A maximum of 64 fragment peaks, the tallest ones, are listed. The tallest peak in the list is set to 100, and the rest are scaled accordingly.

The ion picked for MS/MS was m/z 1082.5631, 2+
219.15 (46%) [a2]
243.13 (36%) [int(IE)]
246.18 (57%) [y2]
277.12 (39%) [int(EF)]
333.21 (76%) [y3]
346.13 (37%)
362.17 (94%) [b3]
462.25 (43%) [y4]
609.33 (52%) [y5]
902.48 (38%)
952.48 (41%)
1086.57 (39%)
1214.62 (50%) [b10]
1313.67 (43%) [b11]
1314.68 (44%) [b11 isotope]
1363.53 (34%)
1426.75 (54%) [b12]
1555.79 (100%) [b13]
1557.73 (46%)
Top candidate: VFDIEPIRDEVLEFESVK - 90%
Molecular formula: C99H154N22O32 | Theoretical neutral mass: 2163.1100 Da | Explained intensity: 76% | Backbone bonds with an ion: 8 of 17 | Measured neutral mass: 2163.112 Da | Order taken from the database: V1-D3, I4-E10, V17-K18

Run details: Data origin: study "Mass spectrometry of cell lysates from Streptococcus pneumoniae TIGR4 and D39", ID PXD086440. The study covers Streptococcus pneumoniae TIGR4 and Streptococcus pneumoniae D39. Sample conditions: strain: TIGR4; genotype: wild type; material: cell lysate; extract: size-exclusion fractions 4-5, >10 kDa, SDS-PAGE band. Proteolytic enzyme: trypsin. Acquired on Q Exactive HF.